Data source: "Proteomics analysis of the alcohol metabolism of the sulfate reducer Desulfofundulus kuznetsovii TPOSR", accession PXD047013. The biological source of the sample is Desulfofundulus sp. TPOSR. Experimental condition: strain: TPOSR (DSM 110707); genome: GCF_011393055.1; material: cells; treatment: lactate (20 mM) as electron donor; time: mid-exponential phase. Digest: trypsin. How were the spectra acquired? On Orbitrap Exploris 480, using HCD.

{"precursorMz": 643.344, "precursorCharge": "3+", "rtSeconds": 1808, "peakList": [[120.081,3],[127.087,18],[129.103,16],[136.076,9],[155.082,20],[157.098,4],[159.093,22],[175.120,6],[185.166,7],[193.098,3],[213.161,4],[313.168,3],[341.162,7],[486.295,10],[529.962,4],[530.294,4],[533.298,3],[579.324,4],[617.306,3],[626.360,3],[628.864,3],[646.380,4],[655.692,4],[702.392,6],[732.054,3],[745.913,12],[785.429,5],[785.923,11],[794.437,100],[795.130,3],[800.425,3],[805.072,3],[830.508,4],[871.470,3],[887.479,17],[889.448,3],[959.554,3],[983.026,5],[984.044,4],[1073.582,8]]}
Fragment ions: 175.120 (y1 +R), 486.295 (y8(2+)), 579.324 (y10(2+) +AD), 628.864 (y11(2+) +V), 702.392 (y12(2+) +F), 745.913 (y13(2+) +S), 794.437 (y14(2+) +P), 529.962 (y14(3+)), 887.479 (y15(2+) +W), 155.082 (b2 +GP), 341.162 (b3 +W), 785.429 (y14-18(2+)), 785.923 (y14-17(2+)), 127.087 (a2), 313.168 (a3), 120.081 (Imm-F), 159.093 (Imm-W), 530.294 (y14(3+)+i)
Matches: {"GPWPSFVADAKQEALRR": 0.99}
PTMs: none | Chemical formula: C87H134N26O24 | Calculated mass: 1927.0064 Da | Matched intensity: 72% | Backbone bonds with an ion: 8 of 16 | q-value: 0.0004 | Order not fixed by the main ion series: G1-P2, A8-D9, A10-R16